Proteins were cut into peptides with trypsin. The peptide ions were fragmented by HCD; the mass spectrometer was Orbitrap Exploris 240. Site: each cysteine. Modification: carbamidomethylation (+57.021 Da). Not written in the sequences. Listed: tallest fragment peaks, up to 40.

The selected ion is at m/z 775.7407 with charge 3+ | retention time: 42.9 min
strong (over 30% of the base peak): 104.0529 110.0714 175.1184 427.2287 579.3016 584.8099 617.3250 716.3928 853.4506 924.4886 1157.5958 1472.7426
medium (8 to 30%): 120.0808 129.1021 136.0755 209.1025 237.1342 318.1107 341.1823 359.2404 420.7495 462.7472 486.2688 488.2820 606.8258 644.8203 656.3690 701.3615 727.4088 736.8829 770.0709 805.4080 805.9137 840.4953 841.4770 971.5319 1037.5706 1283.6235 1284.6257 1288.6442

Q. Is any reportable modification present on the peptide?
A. No modification to report.

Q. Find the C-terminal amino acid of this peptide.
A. It is arginine (R).

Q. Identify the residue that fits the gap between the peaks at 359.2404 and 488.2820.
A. The residue mass of glutamate (E) is 129.0426, which matches the gap of 129.0416.

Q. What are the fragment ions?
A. {"y1+ +R": 175.1184, "y3+ +LA": 359.2404, "y4+ +E": 488.2820, "y5+ +E": 617.3250, "y6+ +V": 716.3928, "y7+ +H": 853.4506, "y7++": 427.2287, "y8+ +A": 924.4886, "y8++": 462.7472, "y9+ +L": 1037.5706, "y10++ +M": 584.8099, "b5+": 656.3690, "b6+ +A": 727.4088, "b7+ +L": 840.4953, "b7++": 420.7495, "b8+ +M": 971.5319, "b8++": 486.2688, "b10+ +AD": 1157.5958, "b10++": 579.3016, "b11+ +M": 1288.6442, "b11++": 644.8203, "b12++ +L": 701.3615, "b13++ +A": 736.8829, "b14++ +H": 805.4080, "internal-AH": 209.1025, "internal-HV": 237.1342, "internal-MAD": 318.1107, "imm. M": 104.0529, "imm. H": 110.0714, "b14++ isotope": 805.9137}

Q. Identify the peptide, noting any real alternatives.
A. KRLEEALMADMLAHVEELAR, 0.99

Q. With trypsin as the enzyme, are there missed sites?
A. No cut occurred after K1 and R2, so the count is 2.

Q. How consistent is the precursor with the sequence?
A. Calculation gives m/z 775.7400, hence an error of +0.9 ppm.

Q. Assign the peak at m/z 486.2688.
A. The ion observed at m/z 486.2688 is b8++. It represents the first 8 residues (KRLEEALM), charge 2+.

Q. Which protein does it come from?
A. Methyl-CpG-binding domain protein 3 (MBD3, O95983), residues 237 to 256.